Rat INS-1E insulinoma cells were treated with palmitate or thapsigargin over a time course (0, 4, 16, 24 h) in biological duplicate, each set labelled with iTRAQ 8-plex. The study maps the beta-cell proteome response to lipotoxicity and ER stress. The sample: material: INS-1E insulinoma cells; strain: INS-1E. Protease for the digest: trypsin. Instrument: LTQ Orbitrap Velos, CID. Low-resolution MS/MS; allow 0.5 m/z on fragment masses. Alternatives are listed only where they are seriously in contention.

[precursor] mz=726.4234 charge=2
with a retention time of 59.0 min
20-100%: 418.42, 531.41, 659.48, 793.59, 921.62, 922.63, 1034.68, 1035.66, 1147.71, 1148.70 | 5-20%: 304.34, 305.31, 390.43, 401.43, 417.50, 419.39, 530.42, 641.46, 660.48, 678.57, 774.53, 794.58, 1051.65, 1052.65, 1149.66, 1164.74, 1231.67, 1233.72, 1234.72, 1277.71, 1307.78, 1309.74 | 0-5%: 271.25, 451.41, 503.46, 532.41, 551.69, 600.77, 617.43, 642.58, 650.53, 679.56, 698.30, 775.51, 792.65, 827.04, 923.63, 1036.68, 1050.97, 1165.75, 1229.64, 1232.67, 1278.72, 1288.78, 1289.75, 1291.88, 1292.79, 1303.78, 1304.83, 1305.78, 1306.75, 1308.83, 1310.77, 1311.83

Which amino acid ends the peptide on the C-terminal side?
Arginine, written R.

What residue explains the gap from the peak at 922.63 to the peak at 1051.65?
The spacing comes out at 129.02. That corresponds to glutamate (E), residue mass 129.04.

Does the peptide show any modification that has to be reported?
Yes, it has an iTRAQ 8-plex tag on the N-terminus.

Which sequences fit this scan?
(itraq8)-ILFDEELLR
Match confidence: 99%

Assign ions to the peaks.
401.43 -> y3; 530.42 -> y4; 659.48 -> y5; 774.53 -> y6; 921.62 -> y7; 1034.68 -> y8; 418.42 -> b1; 531.41 -> b2; 678.57 -> b3; 793.59 -> b4; 922.63 -> b5; 1051.65 -> b6; 1164.74 -> b7; 1277.71 -> b8; 271.25 -> y2-NH3; 641.46 -> y5-H2O; 390.43 -> a1; 503.46 -> a2; 650.53 -> a3; 419.39 -> b1 isotope; 532.41 -> b2 isotope; 642.58 -> y5-H2O isotope; 679.56 -> b3 isotope; 794.58 -> b4 isotope; 923.63 -> b5 isotope; 1035.66 -> y8 isotope; 1052.65 -> b6 isotope; 1165.75 -> b7 isotope; 1278.72 -> b8 isotope

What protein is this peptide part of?
Gasdermin E (Gsdme, F1MAG0, Rattus norvegicus), residues 317 to 325; the same sequence is also encoded elsewhere (other genes: 1).

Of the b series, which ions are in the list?
b1, b2, b3, b4, b5, b6, b7 and b8.